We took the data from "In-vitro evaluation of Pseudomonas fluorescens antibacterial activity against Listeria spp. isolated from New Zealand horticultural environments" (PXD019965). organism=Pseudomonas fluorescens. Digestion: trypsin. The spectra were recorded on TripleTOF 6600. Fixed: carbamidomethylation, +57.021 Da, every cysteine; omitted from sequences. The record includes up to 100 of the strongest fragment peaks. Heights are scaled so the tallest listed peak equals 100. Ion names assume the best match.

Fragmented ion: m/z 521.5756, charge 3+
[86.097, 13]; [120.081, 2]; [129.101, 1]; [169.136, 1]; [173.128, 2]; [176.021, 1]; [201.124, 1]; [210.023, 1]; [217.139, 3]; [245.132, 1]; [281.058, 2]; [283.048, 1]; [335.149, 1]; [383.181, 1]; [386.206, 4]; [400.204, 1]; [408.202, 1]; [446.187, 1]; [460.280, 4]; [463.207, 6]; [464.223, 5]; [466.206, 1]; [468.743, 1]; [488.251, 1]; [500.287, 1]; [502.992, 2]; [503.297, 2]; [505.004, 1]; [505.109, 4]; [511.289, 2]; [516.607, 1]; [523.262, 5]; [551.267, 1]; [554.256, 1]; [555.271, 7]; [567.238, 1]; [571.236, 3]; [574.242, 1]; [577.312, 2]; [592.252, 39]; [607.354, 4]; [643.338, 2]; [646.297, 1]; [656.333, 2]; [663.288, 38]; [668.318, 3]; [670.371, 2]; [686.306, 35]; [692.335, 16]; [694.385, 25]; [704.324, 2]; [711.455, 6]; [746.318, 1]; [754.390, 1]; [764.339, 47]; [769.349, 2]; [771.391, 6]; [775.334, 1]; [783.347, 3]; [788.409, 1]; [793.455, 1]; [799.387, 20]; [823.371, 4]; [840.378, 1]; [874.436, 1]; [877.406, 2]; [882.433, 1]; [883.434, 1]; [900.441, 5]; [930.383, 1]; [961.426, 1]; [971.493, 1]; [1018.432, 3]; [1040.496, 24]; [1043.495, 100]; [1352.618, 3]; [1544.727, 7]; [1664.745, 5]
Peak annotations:
335.149: y(2) +CR
463.207: y(3) +Q
592.252: y(4) +E
663.288: y(5) +A
764.339: y(6) +T
877.406: y(7) +L
408.202: b(5)
555.271: b(6) +F
686.306: b(7) +M
799.387: b(8) +L
400.204: b(8)++
900.441: b(9) +T
971.493: b(10) +A
446.187: y(3)-NH3
574.242: y(4)-H2O
746.318: y(6)-H2O
882.433: b(9)-H2O
217.139: int ML-CO
245.132: int ML
86.097: imm L/I
120.081: imm F
883.434: b(9)-H2O M+1
Suggested sequence: GGHGVFMLTAEQCR [very high]
PTMs: only the fixed ones | Chemical formula: C65H103N21O20S2 | Error: -5.1 ppm | From protein: Ribosomal protein uL3 glutamine methyltransferase (prmB, Q3KFJ4) | Neutral mass: 1561.705 Da | Order not shown by the fragments: G1-V5, C13-R14
Likely interfering peptide: ISSQGAENFKGWAHMTCR (4+), giving b(2) 201.124, y(4) 567.238, y(6) 775.334, y(8) 1018.432, y(14) 1664.745